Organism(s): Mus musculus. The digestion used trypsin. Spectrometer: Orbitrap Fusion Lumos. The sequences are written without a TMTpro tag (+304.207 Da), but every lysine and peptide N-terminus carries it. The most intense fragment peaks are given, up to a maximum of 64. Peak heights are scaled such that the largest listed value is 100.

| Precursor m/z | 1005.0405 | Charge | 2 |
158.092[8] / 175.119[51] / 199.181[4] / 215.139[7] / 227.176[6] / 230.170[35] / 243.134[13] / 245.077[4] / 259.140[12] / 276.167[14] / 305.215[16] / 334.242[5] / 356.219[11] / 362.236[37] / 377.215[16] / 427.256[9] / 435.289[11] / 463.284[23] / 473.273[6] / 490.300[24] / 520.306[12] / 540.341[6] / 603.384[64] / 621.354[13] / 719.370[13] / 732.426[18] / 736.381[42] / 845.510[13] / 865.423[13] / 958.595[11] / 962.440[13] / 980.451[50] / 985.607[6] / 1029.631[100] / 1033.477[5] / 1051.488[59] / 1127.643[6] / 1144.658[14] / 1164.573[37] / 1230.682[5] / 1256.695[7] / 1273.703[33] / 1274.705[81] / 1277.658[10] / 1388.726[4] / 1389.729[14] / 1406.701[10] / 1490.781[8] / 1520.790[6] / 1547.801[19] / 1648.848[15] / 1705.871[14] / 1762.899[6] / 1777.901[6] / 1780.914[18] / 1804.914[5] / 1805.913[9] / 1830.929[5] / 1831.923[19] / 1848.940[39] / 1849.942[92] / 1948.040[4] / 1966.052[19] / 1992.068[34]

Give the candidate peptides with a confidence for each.
GTGTDEDALIEILTTR (99%)

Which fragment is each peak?
158.092 is y1-NH3 | 175.119 is y1 | 199.181 is int LI-CO | 215.139 is int LT | 227.176 is int LI | 243.134 is int IE | 245.077 is int DE | 259.140 is y2-NH3 | 276.167 is y2 | 305.215 is cleaved tag | 334.242 is a1 | 356.219 is int LIE | 362.236 is b1 | 377.215 is y3 | 427.256 is int ALIE | 435.289 is a2 | 463.284 is b2 | 473.273 is y4-NH3 | 490.300 is y4 | 520.306 is b3 | 603.384 is y5 | 621.354 is b4 | 732.426 is y6 | 736.381 is b5 | 845.510 is y7 | 865.423 is b6 | 958.595 is y8 | 962.440 is b7-H2O | 980.451 is b7 | 1029.631 is y9 | 1033.477 is b8-H2O | 1051.488 is b8 | 1127.643 is y10-NH3 | 1144.658 is y10 | 1164.573 is b9 | 1273.703 is y11 | 1277.658 is b10 | 1388.726 is y12 | 1406.701 is b11